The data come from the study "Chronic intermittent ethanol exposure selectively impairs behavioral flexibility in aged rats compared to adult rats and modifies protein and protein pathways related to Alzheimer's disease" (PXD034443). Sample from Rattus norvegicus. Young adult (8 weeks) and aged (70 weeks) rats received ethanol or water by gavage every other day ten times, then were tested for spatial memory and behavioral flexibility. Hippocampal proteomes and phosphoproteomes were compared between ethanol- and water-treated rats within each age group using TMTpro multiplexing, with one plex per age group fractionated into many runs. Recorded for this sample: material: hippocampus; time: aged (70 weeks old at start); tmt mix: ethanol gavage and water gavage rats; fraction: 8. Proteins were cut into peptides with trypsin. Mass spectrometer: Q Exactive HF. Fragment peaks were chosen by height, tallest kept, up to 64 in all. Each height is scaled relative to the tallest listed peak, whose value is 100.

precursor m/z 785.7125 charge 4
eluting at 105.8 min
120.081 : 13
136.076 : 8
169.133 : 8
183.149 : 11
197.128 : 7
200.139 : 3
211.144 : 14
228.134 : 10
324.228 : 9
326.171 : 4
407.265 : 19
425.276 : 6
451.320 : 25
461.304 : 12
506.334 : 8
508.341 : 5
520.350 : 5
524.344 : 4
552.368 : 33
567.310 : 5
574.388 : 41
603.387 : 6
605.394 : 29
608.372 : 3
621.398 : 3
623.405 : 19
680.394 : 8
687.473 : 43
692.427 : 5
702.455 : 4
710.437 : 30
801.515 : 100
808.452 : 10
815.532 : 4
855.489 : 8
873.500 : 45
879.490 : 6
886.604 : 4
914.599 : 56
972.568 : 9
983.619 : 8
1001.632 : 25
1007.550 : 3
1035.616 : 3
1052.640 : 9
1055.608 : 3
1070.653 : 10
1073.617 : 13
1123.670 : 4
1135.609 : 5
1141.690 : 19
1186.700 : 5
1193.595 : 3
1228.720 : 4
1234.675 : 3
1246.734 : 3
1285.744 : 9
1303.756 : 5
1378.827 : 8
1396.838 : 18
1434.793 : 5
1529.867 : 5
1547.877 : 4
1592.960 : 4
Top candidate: [+304.2071]-GVILNISSASGMLPVPLLTVYSATK[+304.2071]
ID confidence: 0.99
PTMs: a TMTpro tag on the N-terminus and a TMTpro tag on K25; Formula: C131[13C]14H245N29[15N]4O40S; Calculated mass: 3138.8223 Da; Error: -0.5 ppm; Explained intensity: 87%; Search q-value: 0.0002; Source protein: Very-long-chain 3-oxoacyl-CoA reductase (Hsd17b12, Q6P7R8); Order not shown by the fragments: G1-V2, S8-S10, P14-V15, P16-L17
Annotated peaks: 136.076 = immonium Y, 169.133 = int. PV-CO, 183.149 = int. LP-CO, 197.128 = int. PV, 200.139 = int. LN-CO, 211.144 = int. LP, 228.134 = int. LN, 324.228 = int. PLL, 407.265 = int. LPVP, 425.276 = int. PLLT, 451.320 = y1, 461.304 = b2, 520.350 = int. PVPLL, 524.344 = int. PLLTV, 552.368 = y2, 574.388 = b3, 605.394 = y3-H2O, 621.398 = int. PVPLLT, 623.405 = y3, 687.473 = b4, 692.427 = y4-H2O, 710.437 = y4, 801.515 = b5, 855.489 = y5-H2O, 873.500 = y5, 886.604 = a6, 914.599 = b6, 972.568 = y6, 983.619 = b7-H2O, 1001.632 = b7, 1055.608 = y7-H2O, 1070.653 = b8-H2O, 1073.617 = y7, 1141.690 = b9-H2O, 1186.700 = y8, 1228.720 = b10-H2O, 1246.734 = b10, 1285.744 = b11-H2O, 1303.756 = b11, 1378.827 = y10-H2O, 1396.838 = y10, 1434.793 = b12, 1529.867 = b13-H2O, 1547.877 = b13, 1592.960 = y12